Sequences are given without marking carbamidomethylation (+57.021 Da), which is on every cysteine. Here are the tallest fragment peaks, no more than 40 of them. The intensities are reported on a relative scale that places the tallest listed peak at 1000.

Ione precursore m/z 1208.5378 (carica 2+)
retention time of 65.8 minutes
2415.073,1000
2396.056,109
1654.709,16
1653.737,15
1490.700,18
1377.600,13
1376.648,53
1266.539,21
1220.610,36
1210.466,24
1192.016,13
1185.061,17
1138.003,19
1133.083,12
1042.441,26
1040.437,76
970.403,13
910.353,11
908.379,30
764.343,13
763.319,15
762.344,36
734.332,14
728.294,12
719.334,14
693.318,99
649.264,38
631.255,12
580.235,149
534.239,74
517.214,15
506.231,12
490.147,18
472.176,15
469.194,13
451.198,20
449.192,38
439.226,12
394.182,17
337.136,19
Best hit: AANNYDIYDPETNQIIMNCR via the M+1 peak
Est. probability: 90%
Modified residues: only the fixed ones | Matched intensity: 74% | Precursor neutral mass: 2415.061 Da (M+1 peak)
Annotation:
2415.073,1000 [precursor]
2396.056,109 [?]
1654.709,16 [?]
1653.737,15 [y13]
1490.700,18 [y12]
1377.600,13 [?]
1376.648,53 [?]
1266.539,21 [b11]
1220.610,36 [?]
1210.466,24 [?]
1192.016,13 [?]
1185.061,17 [?]
1138.003,19 [?]
1133.083,12 [?]
1042.441,26 [?]
1040.437,76 [b9]
970.403,13 [?]
910.353,11 [?]
908.379,30 [b8-NH3]
764.343,13 [?]
763.319,15 [?]
762.344,36 [b7]
734.332,14 [?]
728.294,12 [?]
719.334,14 [?]
693.318,99 [y5]
649.264,38 [b6]
631.255,12 [b6-H2O]
580.235,149 [y4]
534.239,74 [b5]
517.214,15 [b5-NH3]
506.231,12 [?]
490.147,18 [?]
472.176,15 [?]
469.194,13 [?]
451.198,20 [?]
449.192,38 [y3]
439.226,12 [?]
394.182,17 [?]
337.136,19 [?]

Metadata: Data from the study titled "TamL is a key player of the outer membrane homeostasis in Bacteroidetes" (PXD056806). Species: Flavobacterium johnsoniae. Recorded for this sample: medium: CYE medium. The protease here was trypsin. Acquired on timsTOF Pro.